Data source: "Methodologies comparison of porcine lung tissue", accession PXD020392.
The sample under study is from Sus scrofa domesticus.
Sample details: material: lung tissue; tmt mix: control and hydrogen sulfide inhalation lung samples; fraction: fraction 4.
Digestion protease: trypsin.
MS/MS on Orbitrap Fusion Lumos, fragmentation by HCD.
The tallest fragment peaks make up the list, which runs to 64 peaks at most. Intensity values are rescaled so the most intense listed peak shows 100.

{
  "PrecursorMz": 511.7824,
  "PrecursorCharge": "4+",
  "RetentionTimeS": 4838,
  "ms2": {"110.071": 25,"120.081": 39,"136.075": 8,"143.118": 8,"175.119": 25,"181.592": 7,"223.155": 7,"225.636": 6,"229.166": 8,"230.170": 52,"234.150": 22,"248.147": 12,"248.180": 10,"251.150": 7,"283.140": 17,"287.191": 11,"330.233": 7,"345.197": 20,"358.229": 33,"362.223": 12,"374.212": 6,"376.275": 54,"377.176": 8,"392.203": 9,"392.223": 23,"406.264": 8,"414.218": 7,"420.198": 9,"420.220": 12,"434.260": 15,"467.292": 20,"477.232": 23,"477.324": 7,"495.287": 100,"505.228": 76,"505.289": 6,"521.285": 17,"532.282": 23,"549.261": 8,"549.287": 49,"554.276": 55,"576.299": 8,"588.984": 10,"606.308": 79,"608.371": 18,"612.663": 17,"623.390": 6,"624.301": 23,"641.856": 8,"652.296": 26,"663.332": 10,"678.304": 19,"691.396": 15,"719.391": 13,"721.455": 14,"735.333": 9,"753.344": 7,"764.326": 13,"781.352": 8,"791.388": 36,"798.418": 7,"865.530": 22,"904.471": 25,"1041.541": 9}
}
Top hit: [+229.1629]-QHIIPGQHLLEESGTR
Confidence: 99%
Alternative assignments: -
Mods: a TMT 6/10/11-plex tag on the N-terminus | Elemental formula: C86[13C]4H147N26[15N]O27 | Theoretical neutral mass: 2043.1064 Da | Cleavages seen: 10 of 15 | Measured neutral mass: 2043.100 Da | Residues the ladder does not order: P5-H8, S13-T15
Ion assignments:
mz,ion
175.12,y1
420.22,y4
549.26,y5
678.30,y6
791.39,y7
904.47,y8
358.23,b1
495.29,b2
248.15,b2++
608.37,b3
721.46,b4
330.23,a1
467.29,a2
283.14,internal-PGQ
420.20,internal-PGQH
110.07,imm(H)
230.17,intact tag